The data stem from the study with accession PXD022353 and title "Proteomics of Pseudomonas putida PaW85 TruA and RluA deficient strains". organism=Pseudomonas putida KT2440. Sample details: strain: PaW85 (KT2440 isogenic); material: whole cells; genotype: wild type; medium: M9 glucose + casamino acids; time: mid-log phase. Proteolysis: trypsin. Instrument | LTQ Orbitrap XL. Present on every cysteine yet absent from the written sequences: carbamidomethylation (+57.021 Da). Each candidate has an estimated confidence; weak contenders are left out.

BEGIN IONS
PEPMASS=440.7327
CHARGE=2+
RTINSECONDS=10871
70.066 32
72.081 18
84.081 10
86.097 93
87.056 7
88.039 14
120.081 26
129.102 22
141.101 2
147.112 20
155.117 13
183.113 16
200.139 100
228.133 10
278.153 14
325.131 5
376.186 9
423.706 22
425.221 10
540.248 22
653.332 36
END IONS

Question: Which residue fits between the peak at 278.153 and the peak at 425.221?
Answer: The difference is 147.068, which corresponds to phenylalanine (F), residue mass 147.068.

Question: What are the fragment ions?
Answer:
ion	m/z
y1 +K	147.11
y2 +M	278.15
y3 +F	425.22
y4 +D	540.25
y5 +L	653.33
b2 +NL	228.13
y1-H2O	129.10
a1	87.06
a2	200.14
int. LDF	376.19
K-NH3 immonium	84.08
L/I immonium	86.10
D immonium	88.04
F immonium	120.08

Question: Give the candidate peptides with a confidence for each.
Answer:
1. NLLDFMK | 0.99

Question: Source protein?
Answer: NAD(P) transhydrogenase subunit alpha part 1 (pntAA, A0A140FVX4), residues 333 to 339.

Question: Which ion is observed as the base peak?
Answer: m/z 200.139 corresponds to a2, i.e. the first 2 residues (NL), charge 1+, minus CO.

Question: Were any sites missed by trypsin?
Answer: Missed sites: 0.

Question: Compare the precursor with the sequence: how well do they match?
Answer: The mass error is -1.8 ppm, as the calculated m/z is 440.7335.